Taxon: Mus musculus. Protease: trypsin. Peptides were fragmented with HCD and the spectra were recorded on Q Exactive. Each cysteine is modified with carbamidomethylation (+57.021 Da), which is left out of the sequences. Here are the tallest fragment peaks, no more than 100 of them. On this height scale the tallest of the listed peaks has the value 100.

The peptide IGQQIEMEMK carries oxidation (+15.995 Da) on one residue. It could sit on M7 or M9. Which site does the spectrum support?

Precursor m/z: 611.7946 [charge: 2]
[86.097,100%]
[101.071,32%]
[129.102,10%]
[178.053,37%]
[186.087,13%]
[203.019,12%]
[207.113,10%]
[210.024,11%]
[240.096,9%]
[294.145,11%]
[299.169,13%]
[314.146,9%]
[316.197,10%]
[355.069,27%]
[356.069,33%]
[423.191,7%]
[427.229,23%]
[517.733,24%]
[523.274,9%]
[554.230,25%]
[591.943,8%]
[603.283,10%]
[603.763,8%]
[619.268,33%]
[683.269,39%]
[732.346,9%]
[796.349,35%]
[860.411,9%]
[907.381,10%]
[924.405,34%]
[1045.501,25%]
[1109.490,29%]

A modification at M9 accounts for y2 at 294.145 and y3 at 423.191, whereas one at M7 does not. The modification lies on M9, hence IGQQIEMEM[Oxidation]K.

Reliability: 0.99
Peaks accounted for:
y2: 294.145
y3: 423.191
y4: 554.230
y5: 683.269
y6: 796.349
y7: 924.405
y9: 1109.490
b3: 299.169
b4: 427.229
y1-H2O: 129.102
y5-CH4SO: 619.268
y7-CH4SO: 860.411
y7-NH3: 907.381
y8-H2O++: 517.733
b5-NH3: 523.274
p-NH3++: 603.283
internal-GQ: 186.087
internal-GQQ: 314.146
imm. L/I: 86.097
imm. Q: 101.071